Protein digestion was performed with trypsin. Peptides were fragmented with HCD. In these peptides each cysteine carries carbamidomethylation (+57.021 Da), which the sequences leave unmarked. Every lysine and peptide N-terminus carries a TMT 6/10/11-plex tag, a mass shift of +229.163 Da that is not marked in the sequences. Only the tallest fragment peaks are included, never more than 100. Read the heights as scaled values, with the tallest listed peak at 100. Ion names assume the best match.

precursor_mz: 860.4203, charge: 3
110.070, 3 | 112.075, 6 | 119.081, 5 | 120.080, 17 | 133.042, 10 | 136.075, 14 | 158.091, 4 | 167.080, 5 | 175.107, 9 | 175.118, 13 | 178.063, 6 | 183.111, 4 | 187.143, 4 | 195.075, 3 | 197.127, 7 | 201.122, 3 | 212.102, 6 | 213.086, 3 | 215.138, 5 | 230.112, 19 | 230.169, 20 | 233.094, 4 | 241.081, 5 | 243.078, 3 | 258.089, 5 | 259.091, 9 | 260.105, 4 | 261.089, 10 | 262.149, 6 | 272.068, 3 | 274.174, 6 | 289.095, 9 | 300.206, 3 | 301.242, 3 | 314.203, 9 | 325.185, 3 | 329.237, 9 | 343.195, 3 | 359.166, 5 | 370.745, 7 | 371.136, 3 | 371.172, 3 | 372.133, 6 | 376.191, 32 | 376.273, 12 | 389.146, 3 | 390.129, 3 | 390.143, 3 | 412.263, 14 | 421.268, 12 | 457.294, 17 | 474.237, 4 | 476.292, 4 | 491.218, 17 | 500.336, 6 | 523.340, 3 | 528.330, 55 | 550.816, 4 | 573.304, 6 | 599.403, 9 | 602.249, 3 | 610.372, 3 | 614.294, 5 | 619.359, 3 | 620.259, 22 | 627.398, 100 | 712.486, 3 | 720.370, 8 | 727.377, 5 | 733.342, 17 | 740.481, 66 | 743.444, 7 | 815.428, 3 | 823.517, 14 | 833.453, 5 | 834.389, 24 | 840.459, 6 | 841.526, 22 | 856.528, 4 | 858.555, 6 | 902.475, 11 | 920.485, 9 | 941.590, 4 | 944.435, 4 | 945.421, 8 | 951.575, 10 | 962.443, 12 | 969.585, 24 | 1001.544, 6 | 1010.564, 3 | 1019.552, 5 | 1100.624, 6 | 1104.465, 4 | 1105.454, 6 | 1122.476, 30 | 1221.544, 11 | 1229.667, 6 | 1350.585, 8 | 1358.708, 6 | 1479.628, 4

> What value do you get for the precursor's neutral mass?
Evaluating 3 × (m/z − 1.00728) gives 2578.239 Da.

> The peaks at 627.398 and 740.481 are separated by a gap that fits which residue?
That is a gap of 113.083, so it matches leucine or isoleucine (L/I) (residue mass 113.084).

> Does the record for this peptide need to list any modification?
No modification to report.

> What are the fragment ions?
- 627.398: b4
- 740.481: b5
- 528.330: b3
- 376.191: y3
- 1122.476: y9
- 969.585: b7
- 834.389: y7
- 841.526: b6
- 620.259: y5
- 230.169: cleaved tag
- 230.112: internal TQ
- 457.294: b2
- 733.342: y6
- 491.218: y4
- 823.517: b6-18
- 175.118: y1
- 962.443: y8
- 1221.544: y10
- 951.575: b7-18
- 261.089: internal ME
- 133.042: imm C(cam)
- 599.403: a4
- 314.203: internal VIT
- 259.091: internal EE
- 329.237: b1
- 289.095: internal CQ
- 945.421: y8-17
- 1350.585: y11
- 197.127: internal IT-18
- 1358.708: b10
- 212.102: internal TQ-18
- 500.336: a3
- 262.149: y2
- 372.133: internal CQT-18
- 1229.667: b9
- 1100.624: b8
- 1105.454: y9-17
- 241.081: internal EE-18
- 215.138: internal IT
- 359.166: y3-17
- 260.105: internal QM
- 187.143: internal IT-28
- 1479.628: y12
- 1104.465: y9-18
- 158.091: y1-17
- 233.094: internal ME-28
- 474.237: internal ITQM
- 941.590: a7
- 944.435: y8-18
- 602.249: y5-18
- 712.486: a5
- 390.129: internal MEE
- 301.242: a1
- 343.195: internal ITQ
- 371.136: internal QME-18
- 610.372: b4-17
- 390.143: internal CQT
- 243.078: internal ME-18
- 325.185: internal ITQ-18
- 389.146: internal QME

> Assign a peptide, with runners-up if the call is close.
VQAVITQMEEVCQTIEDNSR [99%]

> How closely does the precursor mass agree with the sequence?
The calculated m/z is 860.4263, so the error is -6.9 ppm.

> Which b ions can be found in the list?
b1, b2, b3, b4, b5, b6, b7, b8, b9 and b10.

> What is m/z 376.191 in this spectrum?
You are looking at y3 at m/z 376.191, which corresponds to the last 3 residues (NSR), charge 1+.